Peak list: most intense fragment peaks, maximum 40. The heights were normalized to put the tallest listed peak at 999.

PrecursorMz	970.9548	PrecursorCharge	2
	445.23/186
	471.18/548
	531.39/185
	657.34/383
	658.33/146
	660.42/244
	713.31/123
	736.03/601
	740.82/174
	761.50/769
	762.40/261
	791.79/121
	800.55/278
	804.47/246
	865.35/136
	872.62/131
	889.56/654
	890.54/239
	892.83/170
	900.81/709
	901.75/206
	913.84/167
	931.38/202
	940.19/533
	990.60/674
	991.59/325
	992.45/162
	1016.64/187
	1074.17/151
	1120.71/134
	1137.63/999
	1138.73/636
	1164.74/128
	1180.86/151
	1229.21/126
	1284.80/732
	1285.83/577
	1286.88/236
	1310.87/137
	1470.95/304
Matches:
1) (+26.02)-DAEEWFFTKTEELNR | 0.90
Modifications: an acetaldehyde adduct on the N-terminus
Calculated monoisotopic mass: 1939.8952 Da
Precursor mass error: -0.1 ppm
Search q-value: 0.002
Protein match: Keratin, type I cytoskeletal 14 (KRT14, P02533)
Protein positions: 301-315
Species: Homo sapiens
Assignments:
m/z 1137.63: y9
m/z 761.50: y6
m/z 1284.80: y10
m/z 900.81: y14^2+
m/z 990.60: y8
m/z 889.56: y7
m/z 1138.73: y9 isotope
m/z 736.03: y11^2+
m/z 1285.83: y10 isotope
m/z 471.18: b4
m/z 657.34: b5
m/z 991.59: y8 isotope
m/z 1470.95: y11
m/z 800.55: y12^2+
m/z 762.40: y6 isotope
m/z 804.47: b6
m/z 660.42: y5
m/z 890.54: y7 isotope
m/z 445.23: y7^2+
m/z 531.39: y4
m/z 658.33: b5 isotope
m/z 1120.71: y9-NH3
m/z 872.62: y7-NH3

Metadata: Taxon: Arabidopsis thaliana. Proteolysis: trypsin. Tandem mass spectra were obtained on LTQ Orbitrap Velos. The fragment scans are low resolution (about ±0.5 m/z).